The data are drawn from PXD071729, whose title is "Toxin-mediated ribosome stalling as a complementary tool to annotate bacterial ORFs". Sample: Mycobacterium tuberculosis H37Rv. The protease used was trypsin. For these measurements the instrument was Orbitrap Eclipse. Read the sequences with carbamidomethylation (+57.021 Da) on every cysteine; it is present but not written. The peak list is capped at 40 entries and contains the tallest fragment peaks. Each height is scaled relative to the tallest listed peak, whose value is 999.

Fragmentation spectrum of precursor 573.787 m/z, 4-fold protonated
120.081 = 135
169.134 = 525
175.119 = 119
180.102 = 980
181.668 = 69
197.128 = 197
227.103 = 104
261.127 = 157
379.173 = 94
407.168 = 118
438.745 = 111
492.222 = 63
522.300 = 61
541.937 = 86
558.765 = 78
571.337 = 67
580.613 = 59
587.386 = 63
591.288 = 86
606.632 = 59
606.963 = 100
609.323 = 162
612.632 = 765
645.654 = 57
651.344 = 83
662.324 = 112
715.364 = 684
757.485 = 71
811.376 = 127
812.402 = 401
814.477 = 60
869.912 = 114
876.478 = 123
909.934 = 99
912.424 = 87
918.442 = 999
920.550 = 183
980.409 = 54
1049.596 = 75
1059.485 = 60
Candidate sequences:
1) LM(ox)PVPDGHPDVFDREWPLR - 99%
PTMs: oxidation on M2 | Monoisotopic mass: 2291.1157 Da | Matched intensity: 54% | Cleavages seen: 9 of 18 | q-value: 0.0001 | Neutral mass: 2291.119 Da
Peak identities:
F immonium: 120.081
y(1): 175.119
b(2)-CH4SO: 197.128
b(2): 261.127
PDGH internal: 407.168
y(13)+++: 541.937
y(4): 571.337
y(9)++: 609.323
y(15)+++: 612.632
y(16)+++: 645.654
y(11)++: 715.364
y(13)++: 812.402
y(14)++: 869.912
y(15)-NH3++: 909.934
y(15)++: 918.442